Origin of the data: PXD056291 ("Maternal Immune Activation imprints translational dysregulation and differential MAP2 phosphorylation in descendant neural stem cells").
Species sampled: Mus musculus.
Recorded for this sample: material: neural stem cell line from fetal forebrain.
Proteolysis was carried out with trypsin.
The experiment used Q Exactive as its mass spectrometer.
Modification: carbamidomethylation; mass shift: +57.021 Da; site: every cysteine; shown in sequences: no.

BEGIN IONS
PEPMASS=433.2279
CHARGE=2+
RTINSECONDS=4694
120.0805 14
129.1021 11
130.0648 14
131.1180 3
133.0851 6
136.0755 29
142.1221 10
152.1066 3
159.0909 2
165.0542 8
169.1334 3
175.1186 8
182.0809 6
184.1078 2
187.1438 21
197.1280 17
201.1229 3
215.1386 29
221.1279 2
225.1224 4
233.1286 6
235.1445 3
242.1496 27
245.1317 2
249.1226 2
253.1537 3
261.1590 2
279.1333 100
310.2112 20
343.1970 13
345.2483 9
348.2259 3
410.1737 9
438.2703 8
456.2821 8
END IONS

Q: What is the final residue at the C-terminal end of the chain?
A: Tyrosine, written Y.

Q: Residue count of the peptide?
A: Length: 7 residues.

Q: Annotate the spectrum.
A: [(182.0809, "y1"), (279.1333, "y2"), (410.1737, "y3"), (215.1386, "b2"), (456.2821, "b4"), (197.1280, "b2-H2O"), (310.2112, "b3-H2O"), (438.2703, "b4-H2O"), (187.1438, "a2"), (242.1496, "internal LQ"), (343.1970, "internal TLQ"), (136.0755, "immonium Y")]

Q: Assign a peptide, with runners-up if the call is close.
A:
#1 LTLQMPY | 90%

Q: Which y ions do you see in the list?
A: y1, y2 and y3.

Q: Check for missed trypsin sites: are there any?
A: None present.